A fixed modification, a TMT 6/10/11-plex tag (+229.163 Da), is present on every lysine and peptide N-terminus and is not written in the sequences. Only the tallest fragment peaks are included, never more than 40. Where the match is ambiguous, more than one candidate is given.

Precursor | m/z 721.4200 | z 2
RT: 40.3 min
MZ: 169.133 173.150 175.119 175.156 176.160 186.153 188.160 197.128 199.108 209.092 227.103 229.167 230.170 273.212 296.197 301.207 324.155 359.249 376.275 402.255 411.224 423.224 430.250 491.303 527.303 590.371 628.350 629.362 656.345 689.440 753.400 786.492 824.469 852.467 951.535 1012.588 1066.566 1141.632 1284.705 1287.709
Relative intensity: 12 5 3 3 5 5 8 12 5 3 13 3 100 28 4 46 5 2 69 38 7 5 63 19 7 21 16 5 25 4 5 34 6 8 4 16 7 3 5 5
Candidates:
  AEPEPVVDK, 99%
Modified residues: only the fixed ones | Theoretical neutral mass: 1440.8230 Da | Precursor error: +1.7 ppm | Explained intensity: 93% | Protein match: Uncharacterized protein (KIW84_051073, A0A9D5ADD6) | Location: 25-33 | Neutral mass: 1440.825 Da
Peak annotations: 230.17 [intact tag], 376.28 [y1], 430.25 [b2], 301.21 [b1], 402.26 [a2], 786.49 [y5], 273.21 [a1], 656.35 [b4], 590.37 [y3], 491.30 [y2], 628.35 [a4], 1012.59 [y7], 227.10 [EP internal], 197.13 [PV internal], 169.13 [PV-CO internal], 852.47 [b6], 411.22 [PVVD internal], 1066.57 [b8], 527.30 [b3], 824.47 [a6], 199.11 [EP-CO internal], 324.16 [PEP internal], 423.22 [PEPV internal], 753.40 [b5], 689.44 [y4], 296.20 [PVV internal], 951.54 [b7], 209.09 [EP-H2O internal], 1141.63 [y8], 359.25 [y1-NH3]

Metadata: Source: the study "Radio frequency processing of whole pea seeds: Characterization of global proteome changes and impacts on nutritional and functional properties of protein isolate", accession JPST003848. Origin (species): Lathyrus oleraceus subsp. oleraceus. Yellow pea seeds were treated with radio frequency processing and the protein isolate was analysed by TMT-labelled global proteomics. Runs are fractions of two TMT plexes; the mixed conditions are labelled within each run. Experimental condition: material: seed protein isolate. The proteins were cleaved with trypsin. How were the spectra acquired? On Q Exactive, using HCD.